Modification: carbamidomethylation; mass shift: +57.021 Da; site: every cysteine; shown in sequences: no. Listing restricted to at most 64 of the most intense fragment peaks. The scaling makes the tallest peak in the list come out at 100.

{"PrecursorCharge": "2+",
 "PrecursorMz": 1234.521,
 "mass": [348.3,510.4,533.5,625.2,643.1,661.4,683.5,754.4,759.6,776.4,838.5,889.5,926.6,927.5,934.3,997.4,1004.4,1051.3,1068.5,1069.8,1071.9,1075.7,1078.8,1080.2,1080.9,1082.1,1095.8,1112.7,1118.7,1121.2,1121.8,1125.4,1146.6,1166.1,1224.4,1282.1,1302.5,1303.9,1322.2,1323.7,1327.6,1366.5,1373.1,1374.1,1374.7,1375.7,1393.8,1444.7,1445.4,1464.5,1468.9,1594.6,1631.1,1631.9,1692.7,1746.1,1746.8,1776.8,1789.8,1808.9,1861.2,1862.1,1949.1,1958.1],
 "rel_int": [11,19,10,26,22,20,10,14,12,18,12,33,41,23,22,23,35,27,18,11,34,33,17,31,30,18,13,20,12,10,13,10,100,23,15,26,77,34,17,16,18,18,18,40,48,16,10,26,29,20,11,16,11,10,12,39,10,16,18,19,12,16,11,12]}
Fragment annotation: 510.4 b6-H3PO4; 533.5 y5; 625.2 b7-H3PO4; 661.4 y6; 776.4 y7; 838.5 b8; 889.5 y8; 926.6 b9-H3PO4; 927.5 b9-H3PO4 13C; 997.4 b10-H3PO4; 1004.4 y9; 1068.5 b11-H3PO4; 1075.7 y10; 1080.2 y21++; 1125.4 b12-H3PO4; 1146.6 y11; 1302.5 y13; 1366.5 b15-H3PO4; 1374.1 y14; 1393.8 b14; 1444.7 y15; 1464.5 b15; 1631.1 y16; 1631.9 y16 13C; 1692.7 b17; 1746.1 y17; 1789.8 b18-H2O
Rank 1: AAS[+79.9663]GQLDDWAAGVAADLDQGEGDR
Posterior probability: 99%
Monoisotopic mass: 2467.0289 Da
Bond coverage: 13 of 23
Observed mass: 2467.027 Da

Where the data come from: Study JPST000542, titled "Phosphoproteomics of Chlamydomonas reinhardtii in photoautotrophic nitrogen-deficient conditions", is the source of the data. The sample: organism: Chlamydomonas reinhardtii; material: cells; genotype: tar1-1 mutant; medium: photoautotrophic, nitrogen-deficient, air with 5% CO2. The enzyme used for digestion was trypsin. Instrument used: LTQ Orbitrap. Expect fragment mass errors of up to 0.5 m/z.